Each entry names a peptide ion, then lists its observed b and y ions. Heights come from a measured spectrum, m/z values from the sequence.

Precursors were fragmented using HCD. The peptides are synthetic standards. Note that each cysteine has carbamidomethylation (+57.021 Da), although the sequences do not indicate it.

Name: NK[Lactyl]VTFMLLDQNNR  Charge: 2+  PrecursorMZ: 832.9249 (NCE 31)
175.119 / 10 y1, 289.162 / 3 y2, 315.166 / 100 b2, 403.205 / 5 y3, 414.235 / 32 b3, 510.283 / 2 b8^2,
515.282 / 6 b4, 531.263 / 34 y4, 626.311 / 1 y10^2, 646.290 / 22 y5, 662.351 / 2 b5, 759.374 / 23 y6,
793.391 / 1 b6, 872.458 / 24 y7, 906.475 / 1 b7, 1003.499 / 24 y8, 1150.567 / 24 y9, 1251.615 / 53 y10,
1350.683 / 33 y11, 1550.800 / 1 y12

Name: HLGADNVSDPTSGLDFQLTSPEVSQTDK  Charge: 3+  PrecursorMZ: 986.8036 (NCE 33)
147.113 / 34 y1, 251.150 / 24 b2, 363.187 / 17 y3, 455.207 / 10 b9^2, 494.236 / 15 b5, 578.278 / 46 y5,
608.279 / 21 b6, 677.346 / 23 y6, 707.347 / 27 b7, 740.339 / 10 b15^2, 794.379 / 22 b8, 903.442 / 100 y8,
909.406 / 91 b9, 990.474 / 41 y9, 1091.521 / 74 y10, 1107.506 / 19 b11, 1204.606 / 22 y11, 1251.560 / 19 b13,
1298.612 / 15 b25^2, 1479.671 / 13 b15

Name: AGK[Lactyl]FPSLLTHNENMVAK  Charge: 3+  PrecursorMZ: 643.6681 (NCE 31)
129.066 / 10 b2, 147.113 / 19 y1, 218.150 / 17 y2, 317.218 / 44 y3, 329.182 / 100 b3, 448.259 / 9 y4,
471.727 / 6 y8^2, 476.250 / 4 b4, 522.251 / 5 y9^2, 562.302 / 5 y5, 573.303 / 1 b5, 578.793 / 3 y10^2,
635.335 / 6 y11^2, 678.851 / 9 y12^2, 684.351 / 1 b12^2, 691.344 / 3 y6, 727.377 / 65 y13^2, 773.419 / 1 b7,
800.911 / 30 y14^2, 805.387 / 11 y7, 856.427 / 1 b15^2, 886.503 / 1 b8, 900.969 / 1 y15^2, 942.446 / 11 y8,
1043.494 / 16 y9, 1156.578 / 3 y10, 1238.653 / 1 b11, 1269.662 / 1 y11, 1356.694 / 1 y12, 1453.747 / 4 y13

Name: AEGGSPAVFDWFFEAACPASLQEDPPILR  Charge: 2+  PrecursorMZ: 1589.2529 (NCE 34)
175.119 / 5 y1, 288.203 / 2 y2, 402.162 / 1 b5, 570.252 / 3 b7, 595.393 / 100 y5, 669.320 / 3 b8,
967.521 / 2 y8, 1167.637 / 2 y10, 1264.563 / 2 b12, 1335.727 / 9 y12, 1495.757 / 3 y13, 1566.794 / 2 y14,
1637.832 / 3 y15, 1766.874 / 2 y16, 1913.943 / 1 y17

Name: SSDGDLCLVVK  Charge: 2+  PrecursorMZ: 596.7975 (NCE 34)
147.113 / 100 y1, 175.071 / 40 b2, 246.181 / 69 y2, 345.250 / 20 y3, 458.334 / 15 y4, 618.364 / 25 y5,
731.448 / 36 y6, 903.497 / 47 y8, 1018.524 / 37 y9

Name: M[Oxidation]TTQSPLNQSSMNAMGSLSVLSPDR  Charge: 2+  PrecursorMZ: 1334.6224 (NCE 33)
175.119 / 70 y1, 249.090 / 31 b2, 350.138 / 7 b3, 387.199 / 76 y3, 474.231 / 100 y4, 478.197 / 13 b4,
565.229 / 22 b5, 587.315 / 46 y5, 686.383 / 23 y6, 773.415 / 45 y7, 886.499 / 17 y8, 973.531 / 14 y9,
1030.553 / 51 y10, 1161.593 / 34 y11, 1232.630 / 24 y12, 1346.673 / 27 y13, 1477.714 / 10 y14, 1564.746 / 15 y15,
1651.778 / 25 y16, 1895.830 / 11 b18

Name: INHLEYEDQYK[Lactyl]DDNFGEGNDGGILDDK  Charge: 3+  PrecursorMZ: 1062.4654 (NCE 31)
147.113 / 29 y1, 189.087 / 3 y3^2, 228.134 / 5 b2, 262.140 / 93 y2, 365.193 / 39 b3, 377.167 / 65 y3,
450.217 / 6 b7^2, 478.277 / 15 b4, 490.251 / 100 y4, 507.730 / 6 b8^2, 571.759 / 5 b9^2, 603.335 / 13 y5,
607.320 / 43 b5, 660.356 / 11 y6, 668.804 / 6 y13^2, 717.378 / 36 y7, 770.383 / 12 b6, 832.405 / 20 y8,
899.426 / 23 b7, 940.911 / 6 y17^2, 946.448 / 19 y9, 998.932 / 12 b15^2, 1003.469 / 77 y10, 1014.453 / 36 b8,
1027.442 / 1 b16^2, 1132.512 / 16 y11, 1142.511 / 26 b9, 1189.533 / 65 y12, 1290.038 / 2 y22^2, 1305.575 / 58 b10,
1336.602 / 4 y13, 1450.645 / 19 y14, 1505.691 / 9 b11, 1565.671 / 1 y15, 1620.718 / 9 b12, 1680.698 / 4 y16,
1735.745 / 2 b13, 1996.856 / 3 b15

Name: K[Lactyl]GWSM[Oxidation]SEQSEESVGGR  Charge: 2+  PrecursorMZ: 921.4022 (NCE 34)
175.119 / 25 y1, 232.140 / 21 y2, 258.145 / 86 b2, 289.162 / 84 y3, 388.230 / 25 y4, 444.224 / 86 b3,
475.262 / 58 y5, 531.256 / 13 b4, 604.305 / 37 y6, 733.348 / 25 y7, 820.380 / 63 y8, 948.438 / 54 y9,
1077.481 / 41 y10, 1164.513 / 100 y11, 1311.548 / 15 y12, 1398.580 / 33 y13, 1641.681 / 8 y15

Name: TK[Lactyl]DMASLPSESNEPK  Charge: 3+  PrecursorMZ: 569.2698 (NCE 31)
147.113 / 100 y1, 209.103 / 13 b3^2, 244.129 / 41 y4^2, 244.166 / 100 y2, 302.171 / 6 b2, 310.141 / 2 b5^2,
353.657 / 1 b6^2, 373.208 / 12 y3, 417.198 / 23 b3, 444.209 / 63 y8^2, 458.726 / 16 b8^2, 487.251 / 24 y4,
502.242 / 1 b9^2, 574.283 / 9 y5, 619.276 / 16 b5, 703.326 / 20 y6, 706.308 / 8 b6, 731.822 / 7 b13^2,
780.348 / 2 b14^2, 790.358 / 19 y7, 819.392 / 14 b7, 887.411 / 29 y8, 1000.495 / 6 y9, 1003.477 / 2 b9

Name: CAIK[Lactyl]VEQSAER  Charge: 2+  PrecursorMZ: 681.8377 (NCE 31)
175.119 / 23 y1, 304.162 / 5 y2, 360.170 / 1 y6^2, 375.199 / 5 y3, 462.231 / 17 y4, 494.742 / 1 b8^2,
509.762 / 7 y8^2, 530.261 / 1 b9^2, 566.304 / 11 y9^2, 590.289 / 24 y5, 601.822 / 1 y10^2, 719.332 / 73 y6,
773.386 / 1 b6, 818.400 / 100 y7, 901.445 / 1 b7, 1018.516 / 96 y8, 1059.514 / 1 b9, 1131.600 / 38 y9,
1202.638 / 5 y10

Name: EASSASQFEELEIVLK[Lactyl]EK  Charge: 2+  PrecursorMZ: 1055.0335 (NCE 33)
147.113 / 16 y1, 201.087 / 24 b2, 276.155 / 17 y2, 288.119 / 11 b3, 375.151 / 9 b4, 446.188 / 14 b5,
476.271 / 86 y3, 589.356 / 100 y4, 661.279 / 9 b7, 688.424 / 57 y5, 801.508 / 40 y6, 930.551 / 40 y7,
1043.635 / 38 y8, 1172.677 / 38 y9, 1301.720 / 57 y10, 1448.788 / 59 y11, 1576.847 / 16 y12, 1663.879 / 34 y13

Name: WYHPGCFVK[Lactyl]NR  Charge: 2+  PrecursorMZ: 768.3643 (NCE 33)
175.119 / 30 y1, 289.162 / 7 y2, 487.209 / 100 b3, 489.278 / 7 y3, 735.415 / 8 y5, 952.467 / 11 y7

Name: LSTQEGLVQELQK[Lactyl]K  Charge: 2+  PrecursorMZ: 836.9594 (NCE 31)
147.113 / 76 y1, 201.123 / 100 b2, 302.171 / 53 b3, 347.229 / 47 y2, 430.230 / 42 b4, 472.774 / 1 y7^2,
475.287 / 28 y3, 559.272 / 20 b5, 588.372 / 21 y4, 616.294 / 12 b6, 622.348 / 10 y10^2, 686.378 / 5 y11^2,
717.414 / 35 y5, 729.378 / 17 b7, 780.417 / 2 y13^2, 828.446 / 64 b8, 845.473 / 24 y6, 944.541 / 46 y7,
956.505 / 11 b9, 1057.625 / 17 y8, 1085.547 / 1 b10, 1114.647 / 48 y9, 1198.631 / 2 b11, 1243.689 / 40 y10,
1371.748 / 7 y11, 1472.796 / 1 y12, 1559.828 / 7 y13

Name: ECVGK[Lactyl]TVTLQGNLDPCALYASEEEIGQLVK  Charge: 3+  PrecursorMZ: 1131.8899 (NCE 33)
147.113 / 32 y1, 246.181 / 17 y2, 359.265 / 22 y3, 446.170 / 17 b4, 458.261 / 8 y8^2, 487.324 / 17 y4,
544.345 / 74 y5, 657.429 / 37 y6, 683.348 / 4 y12^2, 786.472 / 21 y7, 915.515 / 26 y8, 1044.557 / 27 y9,
1131.589 / 91 y10, 1188.593 / 91 b10, 1202.626 / 100 y11, 1245.614 / 10 b11, 1365.690 / 94 y12, 1478.774 / 28 y13,
1549.811 / 13 y14